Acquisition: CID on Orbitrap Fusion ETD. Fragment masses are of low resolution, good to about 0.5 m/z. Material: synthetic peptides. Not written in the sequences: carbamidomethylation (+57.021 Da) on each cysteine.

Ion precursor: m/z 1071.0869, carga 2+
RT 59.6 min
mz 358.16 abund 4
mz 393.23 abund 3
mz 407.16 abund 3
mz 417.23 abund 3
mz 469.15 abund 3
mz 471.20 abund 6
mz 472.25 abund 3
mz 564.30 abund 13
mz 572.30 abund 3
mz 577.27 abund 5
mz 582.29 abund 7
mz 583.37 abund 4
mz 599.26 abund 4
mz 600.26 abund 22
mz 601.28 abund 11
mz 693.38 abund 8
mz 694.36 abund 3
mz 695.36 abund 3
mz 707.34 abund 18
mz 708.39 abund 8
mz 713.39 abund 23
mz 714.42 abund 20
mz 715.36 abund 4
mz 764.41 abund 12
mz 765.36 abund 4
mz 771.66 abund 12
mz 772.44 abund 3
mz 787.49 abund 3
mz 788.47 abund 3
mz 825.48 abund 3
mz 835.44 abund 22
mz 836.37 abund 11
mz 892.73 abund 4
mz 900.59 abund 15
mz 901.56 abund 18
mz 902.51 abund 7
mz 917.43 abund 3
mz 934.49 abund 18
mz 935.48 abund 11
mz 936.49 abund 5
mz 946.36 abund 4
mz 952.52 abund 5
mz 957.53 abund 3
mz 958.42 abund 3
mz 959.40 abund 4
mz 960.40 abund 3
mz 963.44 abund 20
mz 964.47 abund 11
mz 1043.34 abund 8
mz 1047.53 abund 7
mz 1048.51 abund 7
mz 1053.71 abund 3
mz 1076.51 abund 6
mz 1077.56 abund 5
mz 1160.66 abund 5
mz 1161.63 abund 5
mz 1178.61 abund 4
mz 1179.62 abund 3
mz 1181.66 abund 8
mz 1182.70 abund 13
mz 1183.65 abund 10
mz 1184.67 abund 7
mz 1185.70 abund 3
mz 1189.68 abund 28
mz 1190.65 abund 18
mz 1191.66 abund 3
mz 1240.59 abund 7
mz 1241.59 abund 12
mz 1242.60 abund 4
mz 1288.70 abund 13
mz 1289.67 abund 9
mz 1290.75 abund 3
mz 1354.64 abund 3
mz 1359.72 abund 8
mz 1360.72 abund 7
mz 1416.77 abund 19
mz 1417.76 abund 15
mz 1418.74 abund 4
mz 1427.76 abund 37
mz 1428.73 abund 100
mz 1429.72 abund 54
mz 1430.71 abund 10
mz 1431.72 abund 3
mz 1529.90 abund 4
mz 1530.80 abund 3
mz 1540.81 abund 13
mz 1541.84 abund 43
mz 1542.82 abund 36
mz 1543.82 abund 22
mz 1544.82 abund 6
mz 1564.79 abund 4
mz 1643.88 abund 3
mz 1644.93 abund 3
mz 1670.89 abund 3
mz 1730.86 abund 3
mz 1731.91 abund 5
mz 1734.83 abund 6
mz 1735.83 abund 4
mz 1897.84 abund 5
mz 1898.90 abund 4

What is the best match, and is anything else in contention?
1. EPLASNIQVLLQAAEFLER (confidence 99%)

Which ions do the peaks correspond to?
1189.68 = y10 | 835.44 = y7 or b8-H2O | 963.44 = y8 | 1416.77 = y12 | 934.49 = b9-H2O | 901.56 = y16++ | 1190.65 = y10 isotope | 707.34 = b7-H2O | 1417.76 = y12 isotope | 1288.70 = y11 | 564.30 = y4 | 764.41 = y6 | 964.47 = y8 isotope | 693.38 = y5 | 1359.72 = b13-H2O | 1047.53 = b10-H2O | 1076.51 = y9 | 1161.63 = b11-NH3 | 952.52 = b9 | 1160.66 = b11-H2O | 1077.56 = y9 isotope | 1178.61 = b11 | 765.36 = y6 isotope | 946.36 = y8-NH3 | 1529.90 = y13 | 1530.80 = y13 isotope | 417.23 = y3 | 393.23 = b4-H2O | 1643.88 = y14 | 694.36 = y5 isotope | 825.48 = a8 | 1644.93 = y14 isotope | 1730.86 = y15 | 1179.62 = b11 isotope